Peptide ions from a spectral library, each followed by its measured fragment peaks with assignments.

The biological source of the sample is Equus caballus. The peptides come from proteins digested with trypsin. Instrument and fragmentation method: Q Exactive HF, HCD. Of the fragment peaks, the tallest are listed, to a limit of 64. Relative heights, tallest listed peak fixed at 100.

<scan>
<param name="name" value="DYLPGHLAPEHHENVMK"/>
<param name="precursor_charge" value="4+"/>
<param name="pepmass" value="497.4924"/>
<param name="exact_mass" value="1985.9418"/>
<mz>175.120 179.049 183.149 191.082 195.088 206.081 228.178 233.091 249.160 251.102 278.152 279.097 292.140 308.170 322.187 377.227 379.187 405.225 417.707 435.272 447.717 448.212 476.265 481.238 481.573 489.217 489.709 500.579 500.913 522.302 527.264 532.595 532.930 533.264 560.766 561.262 570.628 570.957 579.325 583.279 596.283 596.783 610.288 610.786 646.319 652.823 653.322 659.818 660.319 667.330 694.353 703.361 716.856 721.855 722.356 750.364 750.868 757.372 798.892 799.396 844.386 1120.523 1121.531 1122.532</mz>
<intensity>5 4 4 3 6 5 10 5 4 100 7 22 11 4 7 5 8 6 5 4 6 6 9 6 16 8 6 6 7 5 3 9 38 55 5 12 7 11 13 3 4 11 8 10 5 4 6 4 10 5 3 4 5 3 3 7 7 6 3 4 3 3 4 4</intensity>
<assignment>"" "" "" "" "" "" "" "" "" "a2" "y2" "b2" "internal PGH" "internal GHL" "internal HLA" "y3" "y6++" "internal LPGH" "" "" "y7++" "" "internal PGHLA" "y12+++" "" "" "" "" "" "" "" "y14+++" "" "" "y9++" "" "" "" "" "" "y10++" "" "" "" "" "y11++" "y11++ iso1" "" "" "" "" "" "" "" "" "" "" "y6" "" "" "" "y9" "" ""</assignment>
</scan>
P(correct): 99%

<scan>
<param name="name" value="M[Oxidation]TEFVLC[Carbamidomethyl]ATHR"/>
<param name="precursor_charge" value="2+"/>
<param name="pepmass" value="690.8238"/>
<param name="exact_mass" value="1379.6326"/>
<mz>147.112 157.134 159.092 175.119 185.092 185.129 204.134 209.104 214.119 221.095 223.107 226.119 228.163 229.094 243.108 249.091 311.136 312.178 314.142 322.122 328.161 330.145 350.118 360.121 372.225 378.133 413.224 421.155 428.192 446.265 461.199 484.264 493.207 510.234 514.296 527.256 562.251 575.306 644.291 645.305 672.316 682.359 739.409 740.413 757.379 852.504 853.495 854.510 856.447 923.526 924.533 939.441 1003.511 1051.588 1052.591 1068.490 1132.554 1166.629 1173.629 1179.528 1197.520 1233.621 1243.595 1291.654</mz>
<intensity>7 20 5 17 6 12 7 14 13 7 5 7 28 5 11 23 5 6 9 10 6 9 11 5 8 11 6 9 9 6 5 9 7 6 14 7 6 5 29 7 5 5 79 100 46 14 38 9 27 15 39 14 31 4 13 9 17 10 9 4 14 6 5 9</intensity>
<assignment>"" "" "" "y1" "b2-CH4SO" "" "" "" "" "a2" "" "" "" "" "" "b2" "" "y2" "y5-NH3++" "" "" "" "" "b3-H2O" "" "b3" "y3" "" "" "" "" "y4" "" "" "" "" "" "" "y5" "" "" "" "" "" "y6" "" "" "" "y7" "" "" "" "y8" "" "" "" "y9" "" "" "" "" "y10" "" ""</assignment>
</scan>
P(correct): 99%

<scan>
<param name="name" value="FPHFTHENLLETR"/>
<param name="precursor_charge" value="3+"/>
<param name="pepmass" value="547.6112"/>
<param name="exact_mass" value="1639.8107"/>
<mz>156.077 159.092 166.061 175.120 179.049 201.124 217.133 228.151 228.183 233.166 235.120 245.129 248.126 257.140 261.125 262.125 276.166 285.135 310.651 312.648 320.126 326.645 369.192 369.670 370.188 375.173 382.190 383.667 386.182 387.193 405.208 426.212 432.192 440.209 448.709 460.565 466.237 474.740 480.257 488.736 492.915 498.587 505.724 506.263 518.293 523.245 528.280 556.791 562.274 591.294 630.323 631.382 676.353 698.854 745.420 747.384 767.352 775.424 867.358 874.468 891.418 1011.523 1112.576 1259.650</mz>
<intensity>10 30 10 20 15 13 28 25 44 14 34 27 18 19 13 21 85 51 12 11 13 28 17 15 11 22 14 63 18 10 60 16 24 17 11 33 65 12 39 15 12 52 25 38 100 13 11 14 10 15 44 43 28 62 75 19 15 19 13 43 11 19 31 13</intensity>
<assignment>"" "" "" "y1" "" "" "a2" "" "" "" "internal PH" "b2" "" "internal HF-CO" "" "" "y2" "internal HF" "" "" "" "" "" "" "" "b6-H2O++" "b3" "" "internal HFT" "y3-H2O" "y3" "" "" "" "b7++" "" "y11+++" "" "" "" "" "y12+++" "b8++" "y8++" "y4" "internal HFTH" "" "y9++" "b9++" "" "y10++" "y5" "" "y11++" "y6" "y12++" "b6" "" "" "y7" "" "y8" "y9" "y10"</assignment>
</scan>
P(correct): 99%

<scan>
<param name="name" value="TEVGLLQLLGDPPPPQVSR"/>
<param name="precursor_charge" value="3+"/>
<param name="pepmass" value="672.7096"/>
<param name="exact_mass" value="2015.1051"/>
<mz>159.092 171.078 175.119 185.090 199.180 203.104 217.082 227.174 228.168 231.098 232.141 233.166 242.150 254.150 286.140 293.672 301.130 316.166 330.165 342.196 371.209 390.721 399.222 414.215 421.257 426.221 437.172 439.248 482.264 500.271 536.280 537.259 554.280 586.333 595.345 613.364 621.936 640.364 667.366 667.621 683.377 723.395 741.416 780.440 797.393 854.502 877.487 910.488 921.447 925.438 967.496 1016.524 1024.531 1025.522 1049.543 1073.531 1130.560 1229.575 1230.604 1255.596 1328.670 1381.686 1492.695 1620.747</mz>
<intensity>18 5 12 6 27 11 15 22 59 22 9 7 10 9 7 6 14 7 7 32 7 42 8 16 13 24 7 84 6 9 18 16 28 17 6 11 6 6 13 6 50 10 14 56 42 13 100 13 5 8 56 5 15 8 9 7 23 8 7 5 6 5 6 5</intensity>
<assignment>"" "" "y1" "" "internal LL-CO" "a2" "" "internal LL" "" "b2" "" "" "internal LQ" "" "internal EVG" "y5++" "" "" "b3" "y6++" "" "y7++" "internal EVGL" "" "" "" "" "y8++" "b5-H2O" "b5" "" "" "" "y5" "b6-H2O" "b6" "" "" "" "" "y6" "b7-H2O" "b7" "y7" "" "b8" "y8" "" "" "" "" "" "" "" "y10" "" "" "" "" "" "" "" "" ""</assignment>
</scan>
P(correct): 99%

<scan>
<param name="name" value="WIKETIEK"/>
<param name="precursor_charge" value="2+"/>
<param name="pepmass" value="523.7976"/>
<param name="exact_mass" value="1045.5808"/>
<mz>110.071 120.080 129.102 130.064 130.086 132.080 136.076 141.102 147.113 159.091 170.059 175.119 181.097 200.142 222.123 228.169 240.135 243.150 248.160 255.149 258.146 260.195 272.175 276.153 286.137 288.202 300.167 351.162 369.175 381.210 387.184 409.218 419.243 430.753 438.717 459.759 467.235 490.281 501.284 503.327 506.270 514.269 515.276 515.770 532.326 583.295 601.319 619.328 660.374 661.368 722.348 729.408 747.424 759.412 761.405 772.391 776.376 789.401 790.413 860.508 876.431 882.388 933.468 934.451</mz>
<intensity>12 8 94 8 24 9 43 8 45 45 12 33 14 7 8 28 40 12 12 22 21 7 78 10 7 8 8 8 9 9 8 12 22 8 8 15 14 11 20 7 16 16 56 7 29 7 13 23 7 43 10 8 89 11 8 7 7 8 100 28 8 7 18 7</intensity>
<assignment>"" "" "y1-H2O" "" "y1-NH3" "" "" "" "y1" "Imm-W" "" "" "" "" "" "" "" "" "" "" "y2-H2O" "" "a2" "y2" "" "" "b2" "" "" "" "" "" "" "y7++" "" "" "" "y4" "" "" "" "" "precursor-NH3++" "" "" "" "y5-H2O" "y5" "" "" "" "y6-H2O" "y6" "" "" "" "" "" "" "y7" "" "" "" ""</assignment>
</scan>
P(correct): 99%